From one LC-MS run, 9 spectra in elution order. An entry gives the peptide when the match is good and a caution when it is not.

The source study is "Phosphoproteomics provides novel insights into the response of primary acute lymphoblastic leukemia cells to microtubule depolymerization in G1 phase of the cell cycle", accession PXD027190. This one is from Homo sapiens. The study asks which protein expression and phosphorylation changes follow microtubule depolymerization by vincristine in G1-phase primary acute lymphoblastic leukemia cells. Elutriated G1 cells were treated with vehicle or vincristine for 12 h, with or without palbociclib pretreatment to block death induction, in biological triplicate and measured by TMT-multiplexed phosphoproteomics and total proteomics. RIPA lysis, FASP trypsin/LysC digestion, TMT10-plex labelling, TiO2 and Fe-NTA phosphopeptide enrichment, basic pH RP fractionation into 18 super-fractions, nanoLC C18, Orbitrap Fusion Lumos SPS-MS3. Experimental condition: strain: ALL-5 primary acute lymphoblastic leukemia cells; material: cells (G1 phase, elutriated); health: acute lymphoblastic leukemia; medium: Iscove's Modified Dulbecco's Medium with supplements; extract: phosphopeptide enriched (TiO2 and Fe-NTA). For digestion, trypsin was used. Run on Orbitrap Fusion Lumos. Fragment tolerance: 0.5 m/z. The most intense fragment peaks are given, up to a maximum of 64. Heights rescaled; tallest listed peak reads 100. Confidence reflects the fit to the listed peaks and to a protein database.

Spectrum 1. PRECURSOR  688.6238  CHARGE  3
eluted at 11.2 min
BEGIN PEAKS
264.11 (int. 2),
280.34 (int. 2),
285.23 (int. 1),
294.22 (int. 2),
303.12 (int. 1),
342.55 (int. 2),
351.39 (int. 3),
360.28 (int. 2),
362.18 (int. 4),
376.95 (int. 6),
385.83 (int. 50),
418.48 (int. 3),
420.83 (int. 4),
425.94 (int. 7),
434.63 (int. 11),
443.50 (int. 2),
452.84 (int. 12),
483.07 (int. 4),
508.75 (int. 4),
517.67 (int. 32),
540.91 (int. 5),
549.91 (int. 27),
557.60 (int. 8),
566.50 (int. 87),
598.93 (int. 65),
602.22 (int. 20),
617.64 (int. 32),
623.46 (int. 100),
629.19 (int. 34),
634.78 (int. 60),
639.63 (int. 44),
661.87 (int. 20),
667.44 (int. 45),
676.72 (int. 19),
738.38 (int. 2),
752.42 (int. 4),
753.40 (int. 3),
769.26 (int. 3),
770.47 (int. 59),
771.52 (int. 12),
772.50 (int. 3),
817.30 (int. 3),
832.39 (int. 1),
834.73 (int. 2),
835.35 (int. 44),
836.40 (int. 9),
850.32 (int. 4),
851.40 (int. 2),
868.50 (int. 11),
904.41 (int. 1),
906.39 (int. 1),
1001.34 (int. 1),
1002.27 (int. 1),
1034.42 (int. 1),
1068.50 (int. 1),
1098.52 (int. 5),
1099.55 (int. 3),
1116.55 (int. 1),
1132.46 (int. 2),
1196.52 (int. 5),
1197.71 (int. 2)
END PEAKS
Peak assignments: 835.35 = y7 | 418.48 = y7++ | 1196.52 = y10 +PPS[+79.9663] | 598.93 = y10++ | 667.44 = b3 +[+229.1629]-RNS[+79.9663] | 868.50 = b5 +NS | 904.41 = y8-H3PO4 | 452.84 = y8-H3PO4++ | 1098.52 = y10-H3PO4 | 549.91 = y10-H3PO4++ | 342.55 = b4-H3PO4++ | 770.47 = b5-H3PO4 | 850.32 = b5-H2O | 385.83 = b5-H3PO4++ | 566.50 = b8-H3PO4++ | 434.63 = b6-H3PO4++ or b5++ | 771.52 = b5-H3PO4 isotope | 836.40 = y7 isotope | 851.40 = b5-H2O isotope | 1197.71 = y10 isotope
Likeliest peptide: [+229.1629]-RNS[+79.9663]NSPPS[+79.9663]PSSM[+15.9949]NQR, 0.55 / [+229.1629]-RNSNS[+79.9663]PPS[+79.9663]PSSM[+15.9949]NQR, 0.45
These differ only in where the modification sits.
Organism: Homo sapiens

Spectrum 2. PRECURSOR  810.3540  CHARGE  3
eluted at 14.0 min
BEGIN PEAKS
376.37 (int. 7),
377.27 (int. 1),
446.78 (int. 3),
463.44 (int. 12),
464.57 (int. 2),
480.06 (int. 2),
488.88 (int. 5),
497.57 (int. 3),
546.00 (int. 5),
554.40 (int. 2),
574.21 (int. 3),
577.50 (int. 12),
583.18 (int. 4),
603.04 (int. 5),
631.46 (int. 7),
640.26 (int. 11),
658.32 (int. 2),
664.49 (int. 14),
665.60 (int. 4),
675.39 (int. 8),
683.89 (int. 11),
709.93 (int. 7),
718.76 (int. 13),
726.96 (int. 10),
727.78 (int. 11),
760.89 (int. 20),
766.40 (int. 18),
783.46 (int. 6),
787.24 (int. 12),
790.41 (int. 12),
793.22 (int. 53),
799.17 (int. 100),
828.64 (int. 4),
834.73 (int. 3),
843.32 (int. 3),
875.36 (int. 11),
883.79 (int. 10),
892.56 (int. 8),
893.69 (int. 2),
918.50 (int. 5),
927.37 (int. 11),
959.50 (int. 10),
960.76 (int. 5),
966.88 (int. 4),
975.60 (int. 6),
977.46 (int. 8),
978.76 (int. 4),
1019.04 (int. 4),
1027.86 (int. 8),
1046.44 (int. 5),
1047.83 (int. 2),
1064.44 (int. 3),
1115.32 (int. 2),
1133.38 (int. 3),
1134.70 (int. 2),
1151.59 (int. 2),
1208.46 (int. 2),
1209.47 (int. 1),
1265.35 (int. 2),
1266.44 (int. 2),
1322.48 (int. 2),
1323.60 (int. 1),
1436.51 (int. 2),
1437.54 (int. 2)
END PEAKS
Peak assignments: 376.37 = y1 +K[+229.1629] | 463.44 = y2 +S | 577.50 = y3 +N | 664.49 = y4 +S | 892.56 = y6 +NN | 446.78 = y6++ | 554.40 = y8++ +NT | 726.96 = y13++ | 658.32 = b4 | 977.46 = b7 +STM | 1064.44 = b8 +S | 1151.59 = b9 +S | 1208.46 = b10 +G | 1322.48 = b12 +GG | 1436.51 = b13 +N | 718.76 = b13++ | 883.79 = b16++ +TNN | 783.46 = y14-H2O++ | 959.50 = b7-H2O | 1046.44 = b8-H2O | 709.93 = b13-H2O++ | 640.26 = b4-H2O or y11++ | 464.57 = y2 isotope | 665.60 = y4 isotope | 893.69 = y6 isotope | 1209.47 = b10 isotope | 1323.60 = b12 isotope | 1437.54 = b13 isotope
Likeliest peptide: [+229.1629]-M[+15.9949]S[+79.9663]GGSTMSSGGGNTNNSNSK[+229.1629], 0.45 / [+229.1629]-M[+15.9949]SGGS[+79.9663]TMSSGGGNTNNSNSK[+229.1629], 0.20 / [+229.1629]-MS[+79.9663]GGSTM[+15.9949]SSGGGNTNNSNSK[+229.1629], 0.10 / [+229.1629]-M[+15.9949]SGGSTMS[+79.9663]SGGGNTNNSNSK[+229.1629], 0.10
These differ only in where the modification sits.
Organism: Homo sapiens

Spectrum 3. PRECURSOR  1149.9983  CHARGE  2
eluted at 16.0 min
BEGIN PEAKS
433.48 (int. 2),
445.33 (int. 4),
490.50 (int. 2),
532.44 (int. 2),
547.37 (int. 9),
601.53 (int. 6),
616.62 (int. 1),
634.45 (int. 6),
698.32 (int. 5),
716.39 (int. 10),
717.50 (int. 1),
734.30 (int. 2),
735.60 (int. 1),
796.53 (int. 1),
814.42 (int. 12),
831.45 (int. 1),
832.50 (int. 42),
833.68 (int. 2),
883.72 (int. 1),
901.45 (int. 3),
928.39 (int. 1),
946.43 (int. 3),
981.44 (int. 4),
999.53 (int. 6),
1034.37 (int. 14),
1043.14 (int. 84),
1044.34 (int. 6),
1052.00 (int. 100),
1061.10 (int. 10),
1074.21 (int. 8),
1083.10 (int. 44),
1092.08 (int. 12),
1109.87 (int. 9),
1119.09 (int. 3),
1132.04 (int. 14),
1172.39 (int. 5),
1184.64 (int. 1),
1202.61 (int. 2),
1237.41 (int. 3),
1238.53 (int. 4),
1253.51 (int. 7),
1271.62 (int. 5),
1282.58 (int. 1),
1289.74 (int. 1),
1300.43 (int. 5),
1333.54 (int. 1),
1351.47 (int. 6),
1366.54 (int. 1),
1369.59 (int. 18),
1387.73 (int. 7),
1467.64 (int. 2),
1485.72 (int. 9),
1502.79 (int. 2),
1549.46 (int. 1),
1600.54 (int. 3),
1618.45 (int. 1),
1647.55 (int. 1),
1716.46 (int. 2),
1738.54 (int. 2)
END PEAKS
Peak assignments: 433.48 = y2 +GK[+229.1629] | 490.50 = y3 +G | 547.37 = y4 +G | 634.45 = y5 +S | 832.50 = y7 +PT | 999.53 = y8 +S[+79.9663] | 1485.72 = y12 | 445.33 = b2 +[+229.1629]-SQ | 532.44 = b3 +S | 814.42 = b5 +S[+79.9663]D | 1172.39 = b8 +TEQ | 1300.43 = b9 +Q | 901.45 = y8-H3PO4 | 981.44 = y8-H2O | 1238.53 = y10-NH3 | 1387.73 = y12-H3PO4 | 1502.79 = y13-H3PO4 | 601.53 = b4-H3PO4 | 716.39 = b5-H3PO4 | 946.43 = b7-H3PO4 | 1202.61 = b9-H3PO4 | 1282.58 = b9-H2O | 1369.59 = b10-H3PO4 | 833.68 = y7 isotope
Likeliest peptide: [+229.1629]-SQSS[+79.9663]DTEQQS[+79.9663]PTSGGGK[+229.1629], 0.60 / [+229.1629]-SQS[+79.9663]SDTEQQS[+79.9663]PTSGGGK[+229.1629], 0.35
These differ only in where the modification sits.
Organism: Homo sapiens

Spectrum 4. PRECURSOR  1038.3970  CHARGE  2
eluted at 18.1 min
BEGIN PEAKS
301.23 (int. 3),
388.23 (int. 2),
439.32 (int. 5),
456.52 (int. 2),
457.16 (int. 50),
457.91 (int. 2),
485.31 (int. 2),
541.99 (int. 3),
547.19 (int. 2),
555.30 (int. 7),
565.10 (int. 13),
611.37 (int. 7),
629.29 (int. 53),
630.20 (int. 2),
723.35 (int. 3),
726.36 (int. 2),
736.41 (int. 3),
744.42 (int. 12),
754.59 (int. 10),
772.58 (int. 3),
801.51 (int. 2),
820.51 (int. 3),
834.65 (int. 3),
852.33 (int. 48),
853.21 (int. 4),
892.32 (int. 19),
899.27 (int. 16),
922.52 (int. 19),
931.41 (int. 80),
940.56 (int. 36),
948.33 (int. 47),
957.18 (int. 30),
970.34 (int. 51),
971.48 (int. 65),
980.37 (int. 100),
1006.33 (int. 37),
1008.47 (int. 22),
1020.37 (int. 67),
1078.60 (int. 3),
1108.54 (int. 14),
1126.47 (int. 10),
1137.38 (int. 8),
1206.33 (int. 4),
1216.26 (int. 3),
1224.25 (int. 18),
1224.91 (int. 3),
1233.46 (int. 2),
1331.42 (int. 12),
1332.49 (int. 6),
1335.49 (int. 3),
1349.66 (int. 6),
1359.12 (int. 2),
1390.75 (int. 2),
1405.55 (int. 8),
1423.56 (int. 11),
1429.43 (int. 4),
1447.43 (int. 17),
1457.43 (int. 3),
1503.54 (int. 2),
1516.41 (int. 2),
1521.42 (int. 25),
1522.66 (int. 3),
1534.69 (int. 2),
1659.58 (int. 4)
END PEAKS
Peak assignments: 485.31 = y3 +YM[+15.9949]R | 541.99 = y4 +G | 629.29 = y5 +S | 744.42 = y6 +D | 970.34 = y8 +PE | 1137.38 = y9 +S[+79.9663] | 1224.25 = y10 +S | 1521.42 = y13 +PAE | 301.23 = b1 +[+229.1629]-A | 388.23 = b2 +S | 555.30 = b3 +S[+79.9663] | 723.35 = b5 +PA | 852.33 = b6 +E | 1447.43 = b11 | 611.37 = y5-H2O | 1126.47 = y10-H3PO4 | 1206.33 = y10-H2O | 1335.49 = y11-H2O | 1423.56 = y13-H3PO4 | 1503.54 = y13-H2O | 457.16 = b3-H3PO4 | 754.59 = b6-H3PO4 | 1008.47 = b8-H3PO4 | 1349.66 = b11-H3PO4 | 1429.43 = b11-H2O | 1516.41 = b12-H2O | 630.20 = y5 isotope | 853.21 = b6 isotope
Likeliest peptide: [+229.1629]-ASS[+79.9663]PAESS[+79.9663]PEDSGYM[+15.9949]R, 0.95
Monoisotopic mass: 2074.7795 Da
Precursor mass error: -0.0 ppm
Matched intensity: 38%
Organism: Homo sapiens
Stretches of unproven order: P4-A5, P9-E10, Y14-R16

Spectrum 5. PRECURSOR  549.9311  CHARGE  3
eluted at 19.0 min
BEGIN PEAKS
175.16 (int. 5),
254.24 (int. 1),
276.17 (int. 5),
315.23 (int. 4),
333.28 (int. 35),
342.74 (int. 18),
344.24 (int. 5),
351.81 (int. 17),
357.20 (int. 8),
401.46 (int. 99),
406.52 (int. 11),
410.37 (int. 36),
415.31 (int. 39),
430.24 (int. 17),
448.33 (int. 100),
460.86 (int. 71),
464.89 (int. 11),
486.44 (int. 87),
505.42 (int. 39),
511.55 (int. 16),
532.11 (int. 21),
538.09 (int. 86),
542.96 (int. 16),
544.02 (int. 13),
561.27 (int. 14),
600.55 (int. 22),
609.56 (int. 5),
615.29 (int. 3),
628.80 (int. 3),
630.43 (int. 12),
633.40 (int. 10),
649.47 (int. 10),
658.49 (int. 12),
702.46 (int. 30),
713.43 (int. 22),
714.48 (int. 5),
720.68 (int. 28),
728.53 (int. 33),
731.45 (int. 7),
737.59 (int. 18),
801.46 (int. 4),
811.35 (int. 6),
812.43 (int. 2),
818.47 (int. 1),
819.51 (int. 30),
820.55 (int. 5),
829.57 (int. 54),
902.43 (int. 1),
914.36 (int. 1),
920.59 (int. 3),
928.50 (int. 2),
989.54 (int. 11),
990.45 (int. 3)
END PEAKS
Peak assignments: 175.16 = y1 +R | 276.17 = y2 +T | 333.28 = y3 +G | 448.33 = y4 +D | 561.27 = y5 +L | 728.53 = y6 +S[+79.9663] | 829.57 = y7 +T | 415.31 = y7++ | 928.50 = y8 +V | 464.89 = y8++ | 633.40 = b5 | 720.68 = b6 +S | 819.51 = b7 +V | 410.37 = b7++ | 920.59 = b8 +T | 460.86 = b8++ | 658.49 = b11++ +S[+79.9663]LD | 737.59 = b13++ +GT | 315.23 = y3-H2O | 430.24 = y4-H2O | 630.43 = y6-H3PO4 | 731.45 = y7-H3PO4 | 811.35 = y7-H2O | 406.52 = y7-H2O++ | 542.96 = y10-H2O++ | 702.46 = b6-H2O | 801.46 = b7-H2O | 401.46 = b7-H2O++ | 989.54 = b9-H3PO4 | 609.56 = b11-H3PO4++ | 649.47 = b11-H2O++ | 820.55 = b7 isotope | 990.45 = b9-H3PO4 isotope
Likeliest peptide: [+229.1629]-TASGSSVTS[+79.9663]LDGTR, 0.98
Monoisotopic mass: 1646.7715 Da
Precursor mass error: -0.0 ppm
Matched intensity: 67%
Organism: Homo sapiens
Stretches of unproven order: T1-S5

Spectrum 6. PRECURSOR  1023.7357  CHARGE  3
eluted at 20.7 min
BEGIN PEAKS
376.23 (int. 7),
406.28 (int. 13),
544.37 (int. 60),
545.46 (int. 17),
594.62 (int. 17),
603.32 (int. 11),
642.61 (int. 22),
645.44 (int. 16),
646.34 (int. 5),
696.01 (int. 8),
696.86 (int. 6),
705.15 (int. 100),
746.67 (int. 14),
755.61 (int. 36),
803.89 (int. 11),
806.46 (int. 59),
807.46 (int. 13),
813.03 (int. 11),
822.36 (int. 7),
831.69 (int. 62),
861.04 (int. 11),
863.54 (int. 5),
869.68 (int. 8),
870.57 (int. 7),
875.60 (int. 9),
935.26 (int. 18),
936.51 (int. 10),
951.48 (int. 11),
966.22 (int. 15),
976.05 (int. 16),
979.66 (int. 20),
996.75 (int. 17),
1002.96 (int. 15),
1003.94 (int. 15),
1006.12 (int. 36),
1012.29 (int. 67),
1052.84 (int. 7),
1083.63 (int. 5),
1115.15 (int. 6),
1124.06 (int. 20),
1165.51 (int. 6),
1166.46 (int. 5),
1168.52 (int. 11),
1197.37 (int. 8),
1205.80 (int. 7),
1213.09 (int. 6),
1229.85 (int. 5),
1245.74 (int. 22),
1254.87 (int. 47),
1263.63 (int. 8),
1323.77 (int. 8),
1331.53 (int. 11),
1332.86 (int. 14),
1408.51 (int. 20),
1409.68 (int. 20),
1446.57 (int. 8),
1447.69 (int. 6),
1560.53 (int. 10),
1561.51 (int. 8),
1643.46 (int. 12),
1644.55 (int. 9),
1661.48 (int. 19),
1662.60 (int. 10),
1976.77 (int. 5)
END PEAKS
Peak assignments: 406.28 = y4 | 806.46 = y8 | 935.26 = y9 +E | 1197.37 = y11 +DM[+15.9949] | 1408.51 = y13 +PN | 705.15 = y13++ | 755.61 = y14++ +T | 869.68 = y16++ +DN | 951.48 = y17++ +Y | 1052.84 = y19++ +SD | 1165.51 = y21++ +PE | 966.22 = b6 | 1168.52 = b8 +SD | 1331.53 = b9 +Y | 1446.57 = b10 +D | 1560.53 = b11 +N | 1661.48 = b12 +T | 831.69 = b12++ | 1332.86 = b21++ | 822.36 = b12-H2O++ | 1083.63 = b17-H3PO4++ | 746.67 = y14-NH3++ or y14-H2O++ | 807.46 = y8 isotope | 1409.68 = y13 isotope | 1447.69 = b10 isotope | 1561.51 = b11 isotope | 1662.60 = b12 isotope
Likeliest peptide: [+229.1629]-QNST[+79.9663]PESDYDNTPNDM[+15.9949]EPDGMGSSR, 0.50 / [+229.1629]-QNS[+79.9663]TPESDYDNTPNDM[+15.9949]EPDGMGSSR, 0.40
These differ only in where the modification sits.
Organism: Homo sapiens

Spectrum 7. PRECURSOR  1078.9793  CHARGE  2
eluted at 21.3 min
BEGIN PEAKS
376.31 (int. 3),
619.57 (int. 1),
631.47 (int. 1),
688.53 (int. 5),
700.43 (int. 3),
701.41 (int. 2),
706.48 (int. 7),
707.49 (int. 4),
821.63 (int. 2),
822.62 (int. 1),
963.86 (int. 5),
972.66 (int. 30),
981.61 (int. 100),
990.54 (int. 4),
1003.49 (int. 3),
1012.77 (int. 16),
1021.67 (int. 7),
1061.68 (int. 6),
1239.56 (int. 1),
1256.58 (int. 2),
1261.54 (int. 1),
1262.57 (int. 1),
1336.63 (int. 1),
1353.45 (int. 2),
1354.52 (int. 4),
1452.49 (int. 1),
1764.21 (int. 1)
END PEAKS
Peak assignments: 376.31 = y1 +K[+229.1629] | 619.57 = y4 +GSV | 706.48 = y5 +S | 821.63 = y6 +D | 1021.67 = y8 +LS | 1336.63 = b10 | 688.53 = y5-H2O | 1003.49 = y8-H2O | 700.43 = b5-H3PO4 | 701.41 = b5-H3PO4 isotope | 707.49 = y5 isotope | 822.62 = y6 isotope
Likeliest peptide: [+229.1629]-TGNES[+79.9663]GS[+79.9663]NLSDSGSVK[+229.1629], 0.55 / [+229.1629]-TGNES[+79.9663]GSNLS[+79.9663]DSGSVK[+229.1629], 0.20 / [+229.1629]-TGNESGS[+79.9663]NLS[+79.9663]DSGSVK[+229.1629], 0.10
These differ only in where the modification sits.
Organism: Homo sapiens

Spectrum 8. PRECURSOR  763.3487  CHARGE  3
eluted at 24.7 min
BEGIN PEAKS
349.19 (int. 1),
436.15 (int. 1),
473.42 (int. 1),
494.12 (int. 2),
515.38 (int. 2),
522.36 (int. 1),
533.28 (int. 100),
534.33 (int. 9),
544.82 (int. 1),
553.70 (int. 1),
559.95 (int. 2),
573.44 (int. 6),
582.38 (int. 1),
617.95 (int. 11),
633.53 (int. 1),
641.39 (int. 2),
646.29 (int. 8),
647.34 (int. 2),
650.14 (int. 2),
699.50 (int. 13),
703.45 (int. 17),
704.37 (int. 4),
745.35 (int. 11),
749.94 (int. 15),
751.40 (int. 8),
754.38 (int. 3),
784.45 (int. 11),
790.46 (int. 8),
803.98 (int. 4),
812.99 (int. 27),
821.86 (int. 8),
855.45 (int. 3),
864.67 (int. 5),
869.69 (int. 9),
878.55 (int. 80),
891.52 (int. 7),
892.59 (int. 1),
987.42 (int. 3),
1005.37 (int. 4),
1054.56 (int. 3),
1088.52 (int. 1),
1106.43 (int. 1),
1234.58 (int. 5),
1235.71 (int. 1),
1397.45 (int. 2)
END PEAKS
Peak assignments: 349.19 = y3 +SSR | 533.28 = y5 +PS | 646.29 = y6 +I | 703.45 = y7 +G | 790.46 = y8 +S | 891.52 = y9 +T | 1054.56 = y10 +Y | 1005.37 = b7 | 1234.58 = b10 +TGA | 617.95 = b10++ | 749.94 = b12++ +YT | 821.86 = b14++ +SG | 878.55 = b15++ +I | 987.42 = b7-H2O | 784.45 = b13-H2O++ | 812.99 = b14-H2O++ | 869.69 = b15-H2O++ | 534.33 = y5 isotope | 647.34 = y6 isotope | 704.37 = y7 isotope | 892.59 = y9 isotope | 1235.71 = b10 isotope
Likeliest peptide: [+229.1629]-SSS[+79.9663]M[+15.9949]SSLTGAYTSGIPSSSR, 0.25 / [+229.1629]-SS[+79.9663]SM[+15.9949]SSLTGAYTSGIPSSSR, 0.25 / [+229.1629]-S[+79.9663]SSM[+15.9949]SSLTGAYTSGIPSSSR, 0.20 / [+229.1629]-SSSM[+15.9949]S[+79.9663]SLTGAYTSGIPSSSR, 0.20
These differ only in where the modification sits.
Organism: Homo sapiens

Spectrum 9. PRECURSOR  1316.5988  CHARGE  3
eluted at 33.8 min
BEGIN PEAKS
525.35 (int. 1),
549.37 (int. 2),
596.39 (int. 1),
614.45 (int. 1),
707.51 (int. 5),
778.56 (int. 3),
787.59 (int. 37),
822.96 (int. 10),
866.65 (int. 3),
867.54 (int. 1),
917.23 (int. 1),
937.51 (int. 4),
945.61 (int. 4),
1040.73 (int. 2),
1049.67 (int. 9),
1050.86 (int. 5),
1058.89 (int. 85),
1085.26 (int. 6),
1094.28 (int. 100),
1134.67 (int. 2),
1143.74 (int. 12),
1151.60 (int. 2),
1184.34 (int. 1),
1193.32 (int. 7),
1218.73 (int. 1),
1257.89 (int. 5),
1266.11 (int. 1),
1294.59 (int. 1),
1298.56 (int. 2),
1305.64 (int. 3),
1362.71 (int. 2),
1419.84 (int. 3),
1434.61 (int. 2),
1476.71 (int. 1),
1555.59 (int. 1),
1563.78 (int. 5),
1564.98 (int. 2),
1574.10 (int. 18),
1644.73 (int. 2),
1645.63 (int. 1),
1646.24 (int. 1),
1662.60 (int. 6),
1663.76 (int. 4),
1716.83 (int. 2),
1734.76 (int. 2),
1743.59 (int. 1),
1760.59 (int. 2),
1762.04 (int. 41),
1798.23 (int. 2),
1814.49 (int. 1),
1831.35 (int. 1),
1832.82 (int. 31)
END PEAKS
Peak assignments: 549.37 = y4 | 707.51 = y6 +SA | 937.51 = y8 +DD | 1305.64 = y12 | 1362.71 = y13 +G | 1419.84 = y14 +G | 1574.10 = y16 +PG | 787.59 = y16++ | 822.96 = y17++ +A | 866.65 = y18++ +S | 945.61 = y20++ +GT | 1094.28 = y23++ +APE | 1193.32 = y25++ +VV | 1257.89 = y26++ +E | 1434.61 = b12 | 1662.60 = b14 +EV | 1762.04 = b15 +V | 1085.26 = y23-H2O++ | 1734.76 = b16-H3PO4 | 1049.67 = b19-H2O++ or y22-H2O++ | 1058.89 = y22++ or b19++ | 1143.74 = y24++ or b21-H2O++ | 1832.82 = y19 or b16 | 1663.76 = b14 isotope
Likeliest peptide: [+229.1629]-LAS[+79.9663]PSGSTSS[+79.9663]GLEVVAPEGTSAPGGGPGTLDDSATIC[+57.0215]R, 0.15 / [+229.1629]-LAS[+79.9663]PSGSTS[+79.9663]SGLEVVAPEGTSAPGGGPGTLDDSATIC[+57.0215]R, 0.15 / [+229.1629]-LAS[+79.9663]PSGS[+79.9663]TSSGLEVVAPEGTSAPGGGPGTLDDSATIC[+57.0215]R, 0.15 / [+229.1629]-LAS[+79.9663]PS[+79.9663]GSTSSGLEVVAPEGTSAPGGGPGTLDDSATIC[+57.0215]R, 0.15
These differ only in where the modification sits.